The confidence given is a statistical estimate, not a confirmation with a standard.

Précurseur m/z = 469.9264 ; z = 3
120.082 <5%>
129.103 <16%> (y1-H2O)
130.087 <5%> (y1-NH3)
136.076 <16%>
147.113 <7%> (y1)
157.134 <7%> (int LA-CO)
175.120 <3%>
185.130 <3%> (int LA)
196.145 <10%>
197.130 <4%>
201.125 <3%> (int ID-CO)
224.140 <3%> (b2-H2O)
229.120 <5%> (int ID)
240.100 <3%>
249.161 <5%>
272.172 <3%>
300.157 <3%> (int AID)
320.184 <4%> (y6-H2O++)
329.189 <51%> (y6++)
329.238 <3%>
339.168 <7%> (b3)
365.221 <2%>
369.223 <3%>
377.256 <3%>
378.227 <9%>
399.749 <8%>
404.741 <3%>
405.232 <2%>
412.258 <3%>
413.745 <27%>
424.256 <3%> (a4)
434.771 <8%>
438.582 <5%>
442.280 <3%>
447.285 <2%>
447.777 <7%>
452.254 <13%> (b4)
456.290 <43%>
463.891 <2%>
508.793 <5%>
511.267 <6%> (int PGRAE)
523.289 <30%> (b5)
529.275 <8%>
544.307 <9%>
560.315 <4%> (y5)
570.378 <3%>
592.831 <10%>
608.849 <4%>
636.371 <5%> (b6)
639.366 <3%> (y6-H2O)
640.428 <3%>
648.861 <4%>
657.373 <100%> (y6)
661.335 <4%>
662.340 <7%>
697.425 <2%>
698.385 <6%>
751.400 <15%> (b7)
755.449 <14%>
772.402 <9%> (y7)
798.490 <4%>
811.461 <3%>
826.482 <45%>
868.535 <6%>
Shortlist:
#1 QID[-18.0106]LAIDPGRAEK 0.75
#2 QIDLAID[-18.0106]PGRAEK 0.05
Same sequence; the site is what is uncertain.

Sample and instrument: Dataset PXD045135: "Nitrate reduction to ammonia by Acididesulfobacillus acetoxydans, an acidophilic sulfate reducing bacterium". Origin (species): Acididesulfobacillus acetoxydans. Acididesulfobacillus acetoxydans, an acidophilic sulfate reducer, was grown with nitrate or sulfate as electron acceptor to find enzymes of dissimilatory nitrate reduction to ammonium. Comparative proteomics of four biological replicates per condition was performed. Cells sonicated, proteins reduced, alkylated, captured by protein aggregation capture, trypsin digested, C8 cleanup; nanoLC EASY-nLC1000 C18 50 min gradient, Orbitrap Exploris 480 DDA, MaxQuant LFQ. Enzymatic digestion was performed using trypsin. MS/MS on Orbitrap Exploris 480, fragmentation by HCD.